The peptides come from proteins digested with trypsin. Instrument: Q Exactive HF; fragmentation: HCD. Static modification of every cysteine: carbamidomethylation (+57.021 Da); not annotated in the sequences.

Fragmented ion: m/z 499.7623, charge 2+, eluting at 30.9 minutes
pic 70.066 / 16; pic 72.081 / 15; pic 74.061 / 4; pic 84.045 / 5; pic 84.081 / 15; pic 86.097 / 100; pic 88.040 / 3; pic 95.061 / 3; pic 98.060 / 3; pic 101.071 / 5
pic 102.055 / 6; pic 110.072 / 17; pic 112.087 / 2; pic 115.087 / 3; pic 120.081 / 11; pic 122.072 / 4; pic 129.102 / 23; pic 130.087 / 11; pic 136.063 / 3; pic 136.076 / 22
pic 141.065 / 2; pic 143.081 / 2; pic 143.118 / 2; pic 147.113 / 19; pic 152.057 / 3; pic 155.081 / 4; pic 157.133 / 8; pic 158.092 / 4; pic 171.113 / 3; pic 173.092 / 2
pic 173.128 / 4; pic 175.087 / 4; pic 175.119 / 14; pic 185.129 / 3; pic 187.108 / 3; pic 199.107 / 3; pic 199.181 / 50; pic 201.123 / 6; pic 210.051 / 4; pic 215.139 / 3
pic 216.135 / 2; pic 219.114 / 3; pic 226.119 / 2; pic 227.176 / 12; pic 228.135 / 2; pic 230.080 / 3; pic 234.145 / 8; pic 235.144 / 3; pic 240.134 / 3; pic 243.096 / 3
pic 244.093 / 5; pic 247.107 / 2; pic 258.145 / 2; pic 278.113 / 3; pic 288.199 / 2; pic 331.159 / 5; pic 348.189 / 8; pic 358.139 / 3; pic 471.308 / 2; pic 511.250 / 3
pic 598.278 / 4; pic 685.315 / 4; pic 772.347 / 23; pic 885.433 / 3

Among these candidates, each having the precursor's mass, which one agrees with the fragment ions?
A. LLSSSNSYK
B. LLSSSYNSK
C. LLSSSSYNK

Answer: B
Looking at matched b and y ions, we get 7 for A, 9 for B and 7 for C.

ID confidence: 0.99
What each peak is:
84.081: imm(K-NH3)
86.097: imm(L/I)
129.102: y1-H2O
130.087: y1-NH3
136.076: imm(Y)
147.113: y1
173.128: LS-CO internal
199.181: a2
201.123: LS internal
216.135: y2-H2O
227.176: b2
234.145: y2
278.113: YN internal
331.159: y3-NH3
348.189: y3
511.250: y4
598.278: y5
685.315: y6
772.347: y7
885.433: y8